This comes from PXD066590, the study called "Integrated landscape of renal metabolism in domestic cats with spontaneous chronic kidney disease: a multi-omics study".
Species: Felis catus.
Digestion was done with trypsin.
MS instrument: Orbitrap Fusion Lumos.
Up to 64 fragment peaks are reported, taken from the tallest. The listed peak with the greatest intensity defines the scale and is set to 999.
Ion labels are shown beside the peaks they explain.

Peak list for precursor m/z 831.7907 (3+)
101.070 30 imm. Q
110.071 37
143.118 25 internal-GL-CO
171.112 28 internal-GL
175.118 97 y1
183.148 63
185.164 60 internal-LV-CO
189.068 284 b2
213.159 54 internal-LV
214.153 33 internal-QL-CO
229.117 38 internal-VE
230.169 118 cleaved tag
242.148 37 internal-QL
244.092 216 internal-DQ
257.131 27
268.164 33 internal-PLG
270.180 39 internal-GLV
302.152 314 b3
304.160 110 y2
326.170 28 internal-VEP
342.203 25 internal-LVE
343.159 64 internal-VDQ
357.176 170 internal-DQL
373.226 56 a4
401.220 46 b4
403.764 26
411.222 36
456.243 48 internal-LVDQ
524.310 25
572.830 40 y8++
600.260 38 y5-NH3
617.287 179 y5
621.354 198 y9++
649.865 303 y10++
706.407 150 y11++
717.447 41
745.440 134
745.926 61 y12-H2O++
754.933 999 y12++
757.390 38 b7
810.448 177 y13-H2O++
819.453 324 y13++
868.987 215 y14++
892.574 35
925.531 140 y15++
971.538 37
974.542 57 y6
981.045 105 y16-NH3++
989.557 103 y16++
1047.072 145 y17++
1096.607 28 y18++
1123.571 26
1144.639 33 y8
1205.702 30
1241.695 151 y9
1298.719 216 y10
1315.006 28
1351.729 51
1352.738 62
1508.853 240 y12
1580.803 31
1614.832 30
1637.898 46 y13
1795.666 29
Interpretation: MGLVDQLVEPLGPGLK(tmt)PSEER
Reliability: confident
Modifications: a TMT 6/10/11-plex tag on K16
Molecular formula: C107[13C]4H186N27[15N]O34S
Precursor error: -0.4 ppm
Share of listed intensity explained: 89%
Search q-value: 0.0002
Protein's organism: Felis catus
Order not fixed by the main ion series: M1-G2, G14-L15, P17-E19